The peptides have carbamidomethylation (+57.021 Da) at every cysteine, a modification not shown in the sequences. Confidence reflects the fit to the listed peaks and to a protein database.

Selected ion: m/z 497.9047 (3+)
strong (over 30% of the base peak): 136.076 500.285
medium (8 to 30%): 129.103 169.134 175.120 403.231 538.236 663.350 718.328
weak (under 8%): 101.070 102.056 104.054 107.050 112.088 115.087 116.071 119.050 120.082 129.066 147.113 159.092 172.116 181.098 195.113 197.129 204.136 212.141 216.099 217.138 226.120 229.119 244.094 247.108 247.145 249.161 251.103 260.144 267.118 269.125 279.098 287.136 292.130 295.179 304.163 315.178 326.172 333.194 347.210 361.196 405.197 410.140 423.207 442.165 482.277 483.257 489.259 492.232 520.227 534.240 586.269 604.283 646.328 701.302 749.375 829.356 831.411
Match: KMYDYQYPVER (prob. 0.99)
Chemical formula: C68H98N16O20S
Share of listed intensity explained: 76%
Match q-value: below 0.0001
Protein match: Cytoplasmic filament protein A (HMPREF9195_01618, A0AA87TEN0)
Location: 510-520
Measured neutral mass: 1490.692 Da
Order taken from the database: K1-M2
Interpreted peaks: 175.12: y1, 304.16: y2, 403.23: y3, 500.29: y4, 663.35: y5, 260.14: b2, 423.21: b3, 538.24: b4, 701.30: b5, 829.36: b6, 287.14: y2-NH3, 482.28: y4-H2O, 483.26: y4-NH3, 646.33: y5-NH3, 405.20: b3-H2O, 520.23: b4-H2O, 492.23: p-NH3 3+, 169.13: int PV-CO, 197.13: int PV, 229.12: int VE, 251.10: int YD-CO, 279.10: int YD, 292.13: int YQ, 326.17: int PVE, 410.14: int MYD, 442.17: int YDY, 101.07: imm Q, 102.06: imm E, 104.05: imm M, 112.09: imm R-NH3, 136.08: imm Y

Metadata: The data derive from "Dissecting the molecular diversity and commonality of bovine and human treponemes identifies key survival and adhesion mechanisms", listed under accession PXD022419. Sample details: material: cell pellet. Digestion was done with trypsin. Run on Q Exactive.